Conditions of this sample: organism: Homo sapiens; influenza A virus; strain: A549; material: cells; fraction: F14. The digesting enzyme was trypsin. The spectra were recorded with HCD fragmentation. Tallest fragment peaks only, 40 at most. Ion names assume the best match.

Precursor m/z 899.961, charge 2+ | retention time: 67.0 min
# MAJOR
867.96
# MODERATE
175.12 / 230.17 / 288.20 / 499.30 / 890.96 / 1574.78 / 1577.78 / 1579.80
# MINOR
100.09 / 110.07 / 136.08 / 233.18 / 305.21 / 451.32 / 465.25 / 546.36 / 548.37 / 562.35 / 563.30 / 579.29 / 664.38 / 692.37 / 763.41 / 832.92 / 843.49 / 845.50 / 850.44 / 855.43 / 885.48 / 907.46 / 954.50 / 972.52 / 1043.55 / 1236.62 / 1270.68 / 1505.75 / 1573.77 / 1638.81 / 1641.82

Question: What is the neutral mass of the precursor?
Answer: 1797.907 Da = 2 × (m/z − 1.00728).

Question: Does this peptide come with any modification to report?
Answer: Yes. The peptide carries the following: a TMTpro tag on the N-terminus, carbamidomethylation on C1 and oxidation on M13.

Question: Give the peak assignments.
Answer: 175.12 is y1+, 563.30 is y4+, 465.25 is b1+, 579.29 is b3+, 692.37 is b4+, 763.41 is b5+, 850.44 is b6+, 907.46 is b7+, 1236.62 is b10+, 499.30 is y4-CH4SO+, 885.48 is y8-CH4SO+, 972.52 is y9-CH4SO+, 1043.55 is y10-CH4SO+, 1270.68 is y13-CH4SO+, 664.38 is a4+, 867.96 is parent-CH4SO++, 890.96 is parent-H2O++, 305.21 is whole tag

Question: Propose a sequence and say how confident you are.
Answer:
* (tmtpro)-C(cam)GGIASGLTDQLM(ox)R (near certain, 99%)

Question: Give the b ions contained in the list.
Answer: b1, b3, b4, b5, b6, b7 and b10.

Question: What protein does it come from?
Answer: Nucleolysin TIAR (TIAL1, Q01085, Homo sapiens), residues 209 to 222.

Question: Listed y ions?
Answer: y1 and y4.

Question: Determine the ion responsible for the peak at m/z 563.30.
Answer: At m/z 563.30 the ion is y4+, which denotes the last 4 residues (QLMR), charge 1+.